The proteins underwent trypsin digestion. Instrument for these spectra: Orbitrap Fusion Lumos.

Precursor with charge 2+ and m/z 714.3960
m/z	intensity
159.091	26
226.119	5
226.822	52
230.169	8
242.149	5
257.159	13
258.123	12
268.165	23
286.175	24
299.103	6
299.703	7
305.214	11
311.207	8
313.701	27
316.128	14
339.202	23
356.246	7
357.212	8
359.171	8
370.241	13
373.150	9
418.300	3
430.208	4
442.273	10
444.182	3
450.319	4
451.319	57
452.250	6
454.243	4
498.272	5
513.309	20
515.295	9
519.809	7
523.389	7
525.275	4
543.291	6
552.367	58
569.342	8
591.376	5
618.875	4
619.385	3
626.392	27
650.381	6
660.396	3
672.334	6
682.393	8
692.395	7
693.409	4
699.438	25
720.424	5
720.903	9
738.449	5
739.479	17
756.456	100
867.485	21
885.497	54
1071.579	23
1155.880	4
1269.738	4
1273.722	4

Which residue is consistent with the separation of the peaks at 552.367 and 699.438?
Delta = 147.071; match: phenylalanine (F) (residue mass 147.068).

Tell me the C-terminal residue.
That is lysine (K).

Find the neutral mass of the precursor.
Subtract 1.00728 from the m/z and multiply the result by 2: 1426.777 Da.

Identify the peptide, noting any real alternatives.
LATAWEGFTK(tmtpro)
ID confidence: very strong
Alternative assignments: none close

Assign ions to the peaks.
451.319 y(1), 552.367 y(2), 699.438 y(3), 756.456 y(4), 885.497 y(5), 1071.579 y(6), 286.175 b(3), 357.212 b(4), 543.291 b(5), 672.334 b(6), 738.449 y(4)-H2O, 867.485 y(5)-H2O, 268.165 b(3)-H2O, 339.202 b(4)-H2O, 515.295 a(5), 258.123 int(AW), 316.128 int(WE), 359.171 int(TAW), 373.150 int(WEG), 430.208 int(ATAW), 159.091 Imm-W, 305.214 cleaved tag

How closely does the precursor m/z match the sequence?
We calculate m/z 714.3963, so the error is -0.5 ppm.

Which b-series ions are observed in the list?
b3, b4, b5 and b6.